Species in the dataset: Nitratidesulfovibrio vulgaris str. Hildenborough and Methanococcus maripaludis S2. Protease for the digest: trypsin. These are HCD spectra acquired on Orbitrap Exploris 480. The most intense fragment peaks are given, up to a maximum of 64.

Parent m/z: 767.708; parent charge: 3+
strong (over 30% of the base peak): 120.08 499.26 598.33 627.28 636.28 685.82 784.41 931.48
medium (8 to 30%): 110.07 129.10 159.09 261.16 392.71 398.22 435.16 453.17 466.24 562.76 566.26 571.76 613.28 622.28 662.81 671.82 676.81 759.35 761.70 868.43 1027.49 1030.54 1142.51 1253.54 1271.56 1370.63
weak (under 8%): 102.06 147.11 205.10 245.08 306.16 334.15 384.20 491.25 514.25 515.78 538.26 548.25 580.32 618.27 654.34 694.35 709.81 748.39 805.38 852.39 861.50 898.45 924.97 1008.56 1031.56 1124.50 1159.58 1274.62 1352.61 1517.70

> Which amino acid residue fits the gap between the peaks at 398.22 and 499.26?
A gap of 101.04 fits threonine (T), residue mass 101.05.

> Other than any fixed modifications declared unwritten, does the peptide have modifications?
No, none to report.

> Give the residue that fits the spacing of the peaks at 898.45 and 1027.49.
Between the peaks lies a gap of 129.04, matching glutamate (E), for which the residue mass is 129.04.

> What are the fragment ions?
147.11 y1
261.16 y3
398.22 y4
499.26 y5
598.33 y6
784.41 y7
392.71 y7++
931.48 y8
466.24 y8++
1030.54 y9
515.78 y9++
1159.58 y10
1274.62 y11
868.43 y15++
924.97 y16++
453.17 b4
566.26 b5
694.35 b6
898.45 b8
1027.49 b9
514.25 b9++
1142.51 b10
571.76 b10++
1271.56 b11
636.28 b11++
1370.63 b12
685.82 b12++
1517.70 b13
759.35 b13++
852.39 b14++
129.10 y1-H2O
580.32 y6-H2O
384.20 y7-NH3++
435.16 b4-H2O
548.25 b5-H2O
1124.50 b10-H2O
562.76 b10-H2O++
1253.54 b11-H2O
627.28 b11-H2O++
1352.61 b12-H2O
676.81 b12-H2O++
102.06 a1
538.26 a5
761.70 precursor-H2O+++
205.10 int GF
245.08 int ED
306.16 int FW-CO
334.15 int FW
110.07 imm. H
120.08 imm. F
159.09 imm. W

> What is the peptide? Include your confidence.
EGEHIKGFEDEVFWVTHGGK
Estimated probability: 0.99

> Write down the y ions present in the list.
y1, y3, y4, y5, y6, y7, y8, y9, y10, y11, y15 and y16.

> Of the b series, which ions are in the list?
b4, b5, b6, b8, b9, b10, b11, b12, b13 and b14.